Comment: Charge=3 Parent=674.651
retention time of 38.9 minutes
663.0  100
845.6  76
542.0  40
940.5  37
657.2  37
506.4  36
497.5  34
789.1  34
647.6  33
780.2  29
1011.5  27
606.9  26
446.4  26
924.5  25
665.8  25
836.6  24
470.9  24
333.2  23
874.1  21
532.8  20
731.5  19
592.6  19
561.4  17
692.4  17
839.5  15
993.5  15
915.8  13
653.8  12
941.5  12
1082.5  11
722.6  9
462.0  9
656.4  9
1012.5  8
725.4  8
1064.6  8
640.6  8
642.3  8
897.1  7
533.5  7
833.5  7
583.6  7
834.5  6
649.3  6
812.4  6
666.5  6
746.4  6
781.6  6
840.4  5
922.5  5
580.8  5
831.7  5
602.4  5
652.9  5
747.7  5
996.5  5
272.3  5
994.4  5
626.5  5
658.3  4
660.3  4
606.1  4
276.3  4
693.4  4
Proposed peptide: GEGRPEVSQAATM(ox)MDIGTR
Match probability: 98%
Also possible: none found
Mods: oxidation on M13
Formula: C80H136N26O31S2
Calculated monoisotopic mass: 2020.9306 Da
Bond coverage: 11 of 18
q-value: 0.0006
Precursor neutral mass: 2020.931 Da
Peptide ends: one end was not made by the enzyme
Residues whose order the peaks leave open: G1-E6, Q9-A11
Ions assigned: 845.6: b16^2, 542.0: y10^2 or b11^2, 940.5: y8, 657.2: b13-18^2, 506.4: y9^2 or b10^2, 789.1: b15^2, 1011.5: y9 or b10, 446.4: y4, 924.5: b18^2, 665.8: b13^2, 836.6: b16-18^2, 470.9: b9^2 or y8^2, 333.2: y3, 874.1: b17^2, 532.8: b11-18^2 or y10-18^2, 731.5: b14^2, 592.6: b12^2, 561.4: y5, 692.4: y6, 839.5: y7, 941.5: y8 13C, 1082.5: y10 or b11, 722.6: b14-18^2, 725.4: b7, 649.3: y12^2, 812.4: b8, 840.4: y7 13C, 626.5: b6, 276.3: y2, 693.4: y6 13C

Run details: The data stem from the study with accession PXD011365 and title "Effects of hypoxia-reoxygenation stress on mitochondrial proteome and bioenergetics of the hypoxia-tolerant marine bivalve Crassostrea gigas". Sample source (organism): Magallana gigas. Sample conditions: material: gill mitochondria. The sample was digested using trypsin. Fragmentation = CID. Expect fragment mass errors of up to 0.5 m/z.